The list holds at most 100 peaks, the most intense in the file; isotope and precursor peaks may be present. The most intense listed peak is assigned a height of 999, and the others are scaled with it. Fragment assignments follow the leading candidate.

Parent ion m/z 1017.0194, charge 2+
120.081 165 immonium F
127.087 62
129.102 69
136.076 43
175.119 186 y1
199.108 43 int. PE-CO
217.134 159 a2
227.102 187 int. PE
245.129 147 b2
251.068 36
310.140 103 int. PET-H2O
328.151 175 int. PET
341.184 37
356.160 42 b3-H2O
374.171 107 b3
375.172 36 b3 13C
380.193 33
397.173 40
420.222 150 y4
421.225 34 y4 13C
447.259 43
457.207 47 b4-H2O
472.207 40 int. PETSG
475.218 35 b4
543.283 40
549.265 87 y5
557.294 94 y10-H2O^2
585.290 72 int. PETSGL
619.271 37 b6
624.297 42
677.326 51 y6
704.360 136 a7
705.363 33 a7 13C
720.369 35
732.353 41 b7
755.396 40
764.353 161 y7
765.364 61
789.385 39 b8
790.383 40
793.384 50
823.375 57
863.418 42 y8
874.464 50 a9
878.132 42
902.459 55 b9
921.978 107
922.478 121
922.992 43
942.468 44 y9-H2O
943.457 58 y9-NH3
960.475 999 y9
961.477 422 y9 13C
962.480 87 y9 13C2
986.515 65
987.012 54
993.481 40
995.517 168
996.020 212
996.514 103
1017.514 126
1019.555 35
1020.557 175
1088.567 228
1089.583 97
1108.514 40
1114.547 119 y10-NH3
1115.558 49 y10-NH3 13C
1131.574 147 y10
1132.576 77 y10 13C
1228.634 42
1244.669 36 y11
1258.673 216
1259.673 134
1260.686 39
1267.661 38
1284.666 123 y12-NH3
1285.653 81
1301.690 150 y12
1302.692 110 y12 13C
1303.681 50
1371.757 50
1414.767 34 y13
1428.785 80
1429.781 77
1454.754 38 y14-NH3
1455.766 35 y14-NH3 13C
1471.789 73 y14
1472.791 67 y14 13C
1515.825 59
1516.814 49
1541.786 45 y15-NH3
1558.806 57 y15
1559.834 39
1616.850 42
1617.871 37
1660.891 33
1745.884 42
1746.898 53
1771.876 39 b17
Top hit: FPETSGLGIK(carb)PVSQEGTSR [fairly confident, 90%]
Modified residues: carbamylation on K10
Elemental formula: C87H141N25O31
Explained intensity: 60%
Cleavages seen: 16 of 18
Taxon: Salpingoeca rosetta
Neutral mass: 2032.024 Da

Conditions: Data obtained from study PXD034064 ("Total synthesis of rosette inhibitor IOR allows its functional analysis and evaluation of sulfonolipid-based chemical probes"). The proteins underwent trypsin digestion.